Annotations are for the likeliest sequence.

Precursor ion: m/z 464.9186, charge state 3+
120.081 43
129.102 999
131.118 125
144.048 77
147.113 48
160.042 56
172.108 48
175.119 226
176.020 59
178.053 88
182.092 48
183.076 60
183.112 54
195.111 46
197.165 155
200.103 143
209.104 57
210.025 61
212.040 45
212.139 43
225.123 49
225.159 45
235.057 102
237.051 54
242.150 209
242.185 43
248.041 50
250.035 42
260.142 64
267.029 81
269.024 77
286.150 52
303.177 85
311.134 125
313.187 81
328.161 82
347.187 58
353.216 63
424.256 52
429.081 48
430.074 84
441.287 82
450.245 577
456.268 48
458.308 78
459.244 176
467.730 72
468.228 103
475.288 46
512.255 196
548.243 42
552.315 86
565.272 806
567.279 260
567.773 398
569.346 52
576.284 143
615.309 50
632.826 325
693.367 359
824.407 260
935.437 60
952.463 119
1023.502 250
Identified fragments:
| m/z | ion |
|---|---|
| 175.12 | y(1) +R |
| 303.18 | y(2) +Q |
| 450.25 | y(3) +F |
| 565.27 | y(4) +D |
| 693.37 | y(5) +K |
| 347.19 | y(5)++ |
| 824.41 | y(6) +M |
| 952.46 | y(7) +Q |
| 1023.50 | y(8) +A |
| 512.26 | y(8)++ |
| 576.28 | y(9)++ +Q |
| 632.83 | y(10)++ +L |
| 242.19 | b(2) +KL |
| 286.15 | y(2)-NH3 |
| 548.24 | y(4)-NH3 |
| 935.44 | y(7)-NH3 |
| 467.73 | y(7)-H2O++ |
| 468.23 | y(7)-NH3++ |
| 567.28 | y(9)-H2O++ |
| 567.77 | y(9)-NH3++ |
| 225.16 | b(2)-NH3 |
| 353.22 | b(3)-NH3 |
| 424.26 | b(4)-NH3 |
| 212.14 | b(4)-H2O++ |
| 552.32 | b(5)-NH3 |
| 459.24 | prec-NH3+++ |
| 172.11 | int(QA-CO) |
| 200.10 | int(QA) |
| 242.15 | int(LQ) |
| 260.14 | int(MK) |
| 313.19 | int(LQA) |
| 328.16 | int(QAQ) |
| 120.08 | Imm-F |
Suggested sequence: KLQAQMKDFQR - high, 99%
Chemical formula: C60H101N19O17S
Calculated mass: 1391.7344 Da
Precursor mass error: -0.3 ppm
Intensity explained: 65%
Organism: Mus musculus
Observed mass: 1391.734 Da

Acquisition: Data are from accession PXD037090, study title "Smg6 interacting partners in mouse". The material is from Mus musculus. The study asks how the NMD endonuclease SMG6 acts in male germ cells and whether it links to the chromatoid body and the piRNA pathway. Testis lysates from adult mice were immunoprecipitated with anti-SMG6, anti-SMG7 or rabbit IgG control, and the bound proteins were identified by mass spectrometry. Conditions of this sample: material: testis lysate; treatment: immunoprecipitation with anti-SMG7. Proteins were subjected to digestion with trypsin. Fragmentation by HCD; spectra measured on LTQ Orbitrap Elite.